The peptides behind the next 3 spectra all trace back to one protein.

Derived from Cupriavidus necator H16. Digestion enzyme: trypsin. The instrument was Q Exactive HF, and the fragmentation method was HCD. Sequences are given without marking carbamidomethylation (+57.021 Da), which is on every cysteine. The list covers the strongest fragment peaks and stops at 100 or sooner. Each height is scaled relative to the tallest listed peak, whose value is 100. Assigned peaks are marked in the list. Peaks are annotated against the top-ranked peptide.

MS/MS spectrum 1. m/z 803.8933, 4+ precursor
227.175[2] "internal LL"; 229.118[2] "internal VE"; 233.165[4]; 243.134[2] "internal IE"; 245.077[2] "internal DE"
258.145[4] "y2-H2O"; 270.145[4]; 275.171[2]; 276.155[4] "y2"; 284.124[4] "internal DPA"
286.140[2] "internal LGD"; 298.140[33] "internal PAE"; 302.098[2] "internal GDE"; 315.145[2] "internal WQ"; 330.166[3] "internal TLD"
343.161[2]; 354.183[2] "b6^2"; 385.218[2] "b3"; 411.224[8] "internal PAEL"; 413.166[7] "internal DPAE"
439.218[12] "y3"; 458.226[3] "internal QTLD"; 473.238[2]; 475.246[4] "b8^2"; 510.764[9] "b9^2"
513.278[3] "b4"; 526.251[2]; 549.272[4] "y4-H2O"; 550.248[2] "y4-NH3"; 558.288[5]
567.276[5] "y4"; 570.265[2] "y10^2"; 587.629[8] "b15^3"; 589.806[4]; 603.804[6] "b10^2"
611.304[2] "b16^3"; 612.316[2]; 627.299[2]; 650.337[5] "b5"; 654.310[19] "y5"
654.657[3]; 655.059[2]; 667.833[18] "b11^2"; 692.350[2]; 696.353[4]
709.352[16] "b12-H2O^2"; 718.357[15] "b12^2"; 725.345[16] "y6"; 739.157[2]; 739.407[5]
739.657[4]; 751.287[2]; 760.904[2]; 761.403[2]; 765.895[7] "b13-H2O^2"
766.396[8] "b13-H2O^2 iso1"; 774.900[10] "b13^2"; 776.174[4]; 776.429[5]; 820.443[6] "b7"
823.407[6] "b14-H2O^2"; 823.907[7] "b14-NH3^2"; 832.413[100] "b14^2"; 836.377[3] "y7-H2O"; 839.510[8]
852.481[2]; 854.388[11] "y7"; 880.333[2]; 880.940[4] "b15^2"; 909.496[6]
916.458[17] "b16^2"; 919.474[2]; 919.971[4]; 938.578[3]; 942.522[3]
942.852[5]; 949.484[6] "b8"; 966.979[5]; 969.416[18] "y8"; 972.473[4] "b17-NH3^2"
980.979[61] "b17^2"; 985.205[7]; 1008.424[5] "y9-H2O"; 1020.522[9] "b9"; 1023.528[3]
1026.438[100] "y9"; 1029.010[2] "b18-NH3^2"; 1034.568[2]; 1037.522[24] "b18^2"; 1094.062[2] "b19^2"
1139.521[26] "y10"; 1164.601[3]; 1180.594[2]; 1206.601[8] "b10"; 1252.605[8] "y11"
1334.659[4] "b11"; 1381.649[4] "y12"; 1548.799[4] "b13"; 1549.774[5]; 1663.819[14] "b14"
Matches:
  RVEQHGIEAWQTLDPAELLGDEASQYEK [99%]

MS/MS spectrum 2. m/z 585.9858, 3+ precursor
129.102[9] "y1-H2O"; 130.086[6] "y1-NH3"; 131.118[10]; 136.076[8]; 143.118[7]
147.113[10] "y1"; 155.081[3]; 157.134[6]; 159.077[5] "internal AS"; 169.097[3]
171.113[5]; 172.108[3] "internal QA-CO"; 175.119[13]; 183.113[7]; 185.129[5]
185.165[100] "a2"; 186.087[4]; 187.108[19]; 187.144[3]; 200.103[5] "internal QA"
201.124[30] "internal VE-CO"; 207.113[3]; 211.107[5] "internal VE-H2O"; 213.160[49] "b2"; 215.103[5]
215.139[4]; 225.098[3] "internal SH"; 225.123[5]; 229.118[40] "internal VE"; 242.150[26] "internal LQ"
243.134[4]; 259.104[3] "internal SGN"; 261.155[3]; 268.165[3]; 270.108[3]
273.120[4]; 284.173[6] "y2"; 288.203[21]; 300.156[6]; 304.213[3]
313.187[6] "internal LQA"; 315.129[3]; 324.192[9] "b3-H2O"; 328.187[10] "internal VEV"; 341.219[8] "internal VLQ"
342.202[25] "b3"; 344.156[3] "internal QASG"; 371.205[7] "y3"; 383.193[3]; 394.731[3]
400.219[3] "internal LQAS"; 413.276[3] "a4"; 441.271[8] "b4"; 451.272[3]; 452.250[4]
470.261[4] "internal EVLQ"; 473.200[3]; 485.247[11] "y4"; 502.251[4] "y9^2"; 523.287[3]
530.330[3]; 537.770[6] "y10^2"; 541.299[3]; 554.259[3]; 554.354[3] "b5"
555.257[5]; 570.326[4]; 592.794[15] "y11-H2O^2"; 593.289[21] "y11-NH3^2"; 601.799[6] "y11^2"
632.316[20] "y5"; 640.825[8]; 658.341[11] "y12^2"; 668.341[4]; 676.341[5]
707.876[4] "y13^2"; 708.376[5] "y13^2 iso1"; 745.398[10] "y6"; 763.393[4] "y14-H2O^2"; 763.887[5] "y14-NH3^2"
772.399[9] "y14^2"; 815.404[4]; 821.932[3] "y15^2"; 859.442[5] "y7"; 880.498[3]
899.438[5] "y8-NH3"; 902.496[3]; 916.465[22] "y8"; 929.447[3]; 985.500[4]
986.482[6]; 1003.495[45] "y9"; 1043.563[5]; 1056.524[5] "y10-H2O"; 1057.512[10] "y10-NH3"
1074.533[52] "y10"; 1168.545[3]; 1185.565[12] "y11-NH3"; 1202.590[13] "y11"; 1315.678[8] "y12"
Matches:
  IVEVLQASGNLFNSHK [99%]

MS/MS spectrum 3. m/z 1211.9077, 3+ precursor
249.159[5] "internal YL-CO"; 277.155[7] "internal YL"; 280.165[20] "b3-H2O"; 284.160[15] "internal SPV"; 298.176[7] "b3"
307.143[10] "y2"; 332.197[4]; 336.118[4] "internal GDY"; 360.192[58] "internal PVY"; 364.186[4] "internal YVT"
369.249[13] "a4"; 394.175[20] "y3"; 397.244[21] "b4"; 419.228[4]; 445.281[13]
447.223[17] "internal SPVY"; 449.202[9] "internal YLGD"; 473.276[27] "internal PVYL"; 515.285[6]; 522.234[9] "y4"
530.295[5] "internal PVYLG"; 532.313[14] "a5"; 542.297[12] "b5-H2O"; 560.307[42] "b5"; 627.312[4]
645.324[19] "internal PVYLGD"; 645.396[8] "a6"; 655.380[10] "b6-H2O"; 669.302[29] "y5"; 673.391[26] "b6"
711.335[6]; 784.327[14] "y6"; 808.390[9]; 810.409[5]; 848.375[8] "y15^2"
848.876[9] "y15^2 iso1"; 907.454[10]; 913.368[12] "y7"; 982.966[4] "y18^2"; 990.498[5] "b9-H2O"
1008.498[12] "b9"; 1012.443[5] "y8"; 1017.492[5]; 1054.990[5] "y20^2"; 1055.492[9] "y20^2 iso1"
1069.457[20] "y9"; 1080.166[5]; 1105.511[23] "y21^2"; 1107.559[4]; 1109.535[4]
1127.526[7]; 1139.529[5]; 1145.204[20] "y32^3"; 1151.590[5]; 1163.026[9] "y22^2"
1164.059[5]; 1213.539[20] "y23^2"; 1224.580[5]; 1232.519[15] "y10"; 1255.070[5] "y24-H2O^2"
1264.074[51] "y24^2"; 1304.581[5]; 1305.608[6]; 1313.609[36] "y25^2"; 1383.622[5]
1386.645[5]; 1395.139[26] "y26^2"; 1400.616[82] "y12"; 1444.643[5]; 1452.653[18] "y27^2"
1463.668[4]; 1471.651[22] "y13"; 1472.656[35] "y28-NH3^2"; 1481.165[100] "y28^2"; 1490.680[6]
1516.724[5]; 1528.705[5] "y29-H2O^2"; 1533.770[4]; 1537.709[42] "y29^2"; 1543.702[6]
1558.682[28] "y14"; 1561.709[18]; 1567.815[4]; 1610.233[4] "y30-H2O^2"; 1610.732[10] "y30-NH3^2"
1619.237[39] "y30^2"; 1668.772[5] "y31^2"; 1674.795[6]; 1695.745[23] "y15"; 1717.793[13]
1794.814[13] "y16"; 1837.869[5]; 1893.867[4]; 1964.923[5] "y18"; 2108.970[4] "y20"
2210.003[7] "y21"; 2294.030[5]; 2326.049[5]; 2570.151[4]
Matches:
  LSPVYLGDYVTTDTGSGIVHSAPAYGVEDFQSCK [99%]

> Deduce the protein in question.
Isoleucine--tRNA ligase (ileS, Q0K7A0).

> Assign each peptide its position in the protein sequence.
LSPVYLGDYVTTDTGSGIVHSAPAYGVEDFQSCK (327-360), IVEVLQASGNLFNSHK (398-413), RVEQHGIEAWQTLDPAELLGDEASQYEK (524-551).

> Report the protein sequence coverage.
8%, that is 78 of 964 residues.